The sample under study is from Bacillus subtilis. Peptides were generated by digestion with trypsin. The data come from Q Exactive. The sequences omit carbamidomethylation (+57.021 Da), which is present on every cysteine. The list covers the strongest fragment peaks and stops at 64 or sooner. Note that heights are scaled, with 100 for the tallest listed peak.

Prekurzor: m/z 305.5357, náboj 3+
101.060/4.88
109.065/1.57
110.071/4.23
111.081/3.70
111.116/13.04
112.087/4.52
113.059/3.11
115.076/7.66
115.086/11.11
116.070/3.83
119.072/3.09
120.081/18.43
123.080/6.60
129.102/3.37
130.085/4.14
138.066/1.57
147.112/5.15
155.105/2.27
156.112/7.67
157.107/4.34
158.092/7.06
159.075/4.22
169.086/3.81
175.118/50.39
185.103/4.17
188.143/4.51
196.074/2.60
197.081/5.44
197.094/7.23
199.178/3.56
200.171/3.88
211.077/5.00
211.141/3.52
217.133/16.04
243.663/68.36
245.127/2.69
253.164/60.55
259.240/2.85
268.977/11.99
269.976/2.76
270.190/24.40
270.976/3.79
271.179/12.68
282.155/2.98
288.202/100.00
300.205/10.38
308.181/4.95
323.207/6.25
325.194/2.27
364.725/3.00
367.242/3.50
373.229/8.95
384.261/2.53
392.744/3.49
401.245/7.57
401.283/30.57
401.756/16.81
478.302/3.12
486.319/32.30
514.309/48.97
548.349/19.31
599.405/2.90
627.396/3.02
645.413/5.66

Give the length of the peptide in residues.
7 residues.

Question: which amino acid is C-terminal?
Arginine, written R.

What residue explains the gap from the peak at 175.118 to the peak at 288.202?
A difference of 113.084 is observed; it matches leucine or isoleucine (L/I), residue mass 113.084.

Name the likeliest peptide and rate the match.
* LRPFLLR, probability 0.98

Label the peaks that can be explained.
288.202: y2, 253.164: b2-NH3, 175.118: y1, 514.309: b4, 401.283: y3, 270.190: b2, 548.349: y4, 120.081: F immonium, 217.133: internal PF-CO, 271.179: y2-NH3, 158.092: y1-NH3, 323.207: y5++, 645.413: y5, 112.087: R-NH3 immonium, 157.107: y1-H2O, 367.242: b3, 392.744: y6-NH3++, 627.396: b5, 245.127: internal PF, 384.261: y3-NH3

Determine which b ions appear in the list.
b2, b3, b4 and b5.

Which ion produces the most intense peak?
m/z 288.202: y2, the last 2 residues (LR), charge 1+.

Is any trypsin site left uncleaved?
None were missed.

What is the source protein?
Putative nitrogen fixation protein YutI (yutI, O32119), residues 50 to 56 (other genes whose proteins hold it: 1).